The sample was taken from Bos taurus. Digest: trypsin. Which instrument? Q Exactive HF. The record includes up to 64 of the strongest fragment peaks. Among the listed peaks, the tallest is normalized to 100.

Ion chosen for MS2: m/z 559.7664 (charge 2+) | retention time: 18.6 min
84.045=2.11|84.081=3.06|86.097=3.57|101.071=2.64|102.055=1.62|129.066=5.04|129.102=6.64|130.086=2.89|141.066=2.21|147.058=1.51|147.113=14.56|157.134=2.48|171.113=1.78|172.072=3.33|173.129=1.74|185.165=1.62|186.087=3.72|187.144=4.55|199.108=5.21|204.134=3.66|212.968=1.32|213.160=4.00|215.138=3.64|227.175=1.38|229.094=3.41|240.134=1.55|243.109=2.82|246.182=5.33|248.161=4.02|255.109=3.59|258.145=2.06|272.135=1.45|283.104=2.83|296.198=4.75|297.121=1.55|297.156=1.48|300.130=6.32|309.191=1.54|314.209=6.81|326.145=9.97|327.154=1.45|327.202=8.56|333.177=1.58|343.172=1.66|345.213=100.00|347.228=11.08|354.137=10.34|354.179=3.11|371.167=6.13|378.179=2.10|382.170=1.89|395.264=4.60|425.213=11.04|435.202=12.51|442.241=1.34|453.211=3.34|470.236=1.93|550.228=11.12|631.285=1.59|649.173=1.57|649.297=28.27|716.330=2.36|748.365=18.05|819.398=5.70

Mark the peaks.
immonium K-NH3 (84.081), a2 (101.071), b2 (129.066), y1-H2O (129.102), y1-NH3 (130.086), y1 (147.113), b3 (186.087), y2 (204.134), GGN internal (229.094), GNA internal (243.109), a4 (272.135), b4-NH3 (283.104), b4 (300.130), a5 (343.172), b5-NH3 (354.137), b5 (371.167), y3 (378.179), y4 (435.202), a6 (442.241), b6-NH3 (453.211), b6 (470.236), y5 (550.228), y6-H2O (631.285), y6 (649.297), y7 (748.365), y8 (819.398)

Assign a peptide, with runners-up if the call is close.
AGGNAVVDGC(+71.04)GK
Match confidence: near certain, 99%